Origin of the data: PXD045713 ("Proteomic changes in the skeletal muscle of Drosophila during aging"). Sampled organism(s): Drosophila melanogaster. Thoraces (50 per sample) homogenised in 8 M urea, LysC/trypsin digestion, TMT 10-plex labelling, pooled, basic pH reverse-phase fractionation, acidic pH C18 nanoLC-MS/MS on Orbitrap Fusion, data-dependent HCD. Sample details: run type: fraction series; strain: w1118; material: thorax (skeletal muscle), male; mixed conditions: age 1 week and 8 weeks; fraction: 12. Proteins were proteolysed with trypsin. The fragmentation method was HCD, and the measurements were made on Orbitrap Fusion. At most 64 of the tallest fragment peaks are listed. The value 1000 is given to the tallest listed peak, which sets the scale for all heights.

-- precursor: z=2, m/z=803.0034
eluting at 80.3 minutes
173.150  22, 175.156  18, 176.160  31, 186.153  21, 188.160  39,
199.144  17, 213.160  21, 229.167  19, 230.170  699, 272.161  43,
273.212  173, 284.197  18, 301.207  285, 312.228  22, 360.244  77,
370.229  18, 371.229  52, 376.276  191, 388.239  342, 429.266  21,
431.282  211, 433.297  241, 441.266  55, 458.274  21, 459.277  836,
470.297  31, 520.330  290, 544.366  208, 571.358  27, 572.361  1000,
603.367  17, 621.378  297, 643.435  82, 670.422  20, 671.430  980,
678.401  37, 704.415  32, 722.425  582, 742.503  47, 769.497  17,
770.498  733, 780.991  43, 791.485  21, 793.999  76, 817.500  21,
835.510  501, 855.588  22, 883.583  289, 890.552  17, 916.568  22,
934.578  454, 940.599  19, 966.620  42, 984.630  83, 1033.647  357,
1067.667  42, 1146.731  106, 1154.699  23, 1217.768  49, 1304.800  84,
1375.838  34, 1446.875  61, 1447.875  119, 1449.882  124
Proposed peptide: (+229.16)-ASAIVVITTSGK(+229.16)
Est. probability: 99%
Molecular formula: C66[13C]8H131N15[15N]2O21
Calculated monoisotopic mass: 1603.9915 Da
Error: +0.5 ppm
Cleavages seen: 11 of 11
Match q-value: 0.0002
Assignments: [(199.144, "int. VV"), (213.160, "int. IV"), (230.170, "whole tag"), (272.161, "int. SAI"), (273.212, "a1"), (284.197, "int. AIV"), (301.207, "b1"), (312.228, "int. IVV"), (360.244, "a2"), (370.229, "b2-H2O"), (371.229, "int. SAIV"), (376.276, "y1"), (388.239, "b2"), (431.282, "a3"), (433.297, "y2"), (441.266, "b3-H2O"), (459.277, "b3"), (520.330, "y3"), (544.366, "a4"), (572.361, "b4"), (603.367, "y4-H2O"), (621.378, "y4"), (643.435, "a5"), (671.430, "b5"), (704.415, "y5-H2O"), (722.425, "y5"), (742.503, "a6"), (770.498, "b6"), (793.999, "precursor-H2O²⁺"), (817.500, "y6-H2O"), (835.510, "y6"), (855.588, "a7"), (883.583, "b7"), (916.568, "y7-H2O"), (934.578, "y7"), (966.620, "b8-H2O"), (984.630, "b8"), (1033.647, "y8"), (1067.667, "b9-H2O"), (1146.731, "y9"), (1154.699, "b10-H2O"), (1217.768, "y10"), (1304.800, "y11")]